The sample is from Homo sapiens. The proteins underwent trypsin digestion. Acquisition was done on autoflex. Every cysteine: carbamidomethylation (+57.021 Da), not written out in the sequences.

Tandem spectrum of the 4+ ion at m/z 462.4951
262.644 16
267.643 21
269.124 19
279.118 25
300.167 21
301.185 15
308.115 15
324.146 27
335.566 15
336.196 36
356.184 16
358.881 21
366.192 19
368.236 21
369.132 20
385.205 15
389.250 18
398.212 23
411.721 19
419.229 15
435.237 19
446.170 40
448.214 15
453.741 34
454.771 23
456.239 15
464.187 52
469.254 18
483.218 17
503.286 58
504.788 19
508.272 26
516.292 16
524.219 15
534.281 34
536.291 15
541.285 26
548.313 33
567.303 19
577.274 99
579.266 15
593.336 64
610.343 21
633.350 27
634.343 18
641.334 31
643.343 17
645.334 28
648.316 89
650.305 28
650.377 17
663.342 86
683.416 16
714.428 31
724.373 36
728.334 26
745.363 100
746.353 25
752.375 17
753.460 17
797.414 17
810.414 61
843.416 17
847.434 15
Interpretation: PLWHVFKPPPALECR
Probability correct: 99%
Modifications: only the fixed ones | Calculated monoisotopic mass: 1845.9712 Da | Mass error: -10.8 ppm | Intensity explained: 33% | Bond coverage: 7 of 14 | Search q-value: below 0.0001 | Protein match: Rho-associated protein kinase 1 (ROCK1, Q13464) | Position in protein: 1248-1262 | Taxon: Homo sapiens | Order not fixed by the main ion series: P1-H4, F6-P8, E13-R15
Labelled peaks: 267.643 b4^2; 464.187 y3; 503.286 b8^2; 508.272 internal-PPALE; 534.281 b4; 577.274 y4; 633.350 b5; 648.316 y5; 728.334 y6-NH3; 745.363 y6; 810.414 y13-NH3^2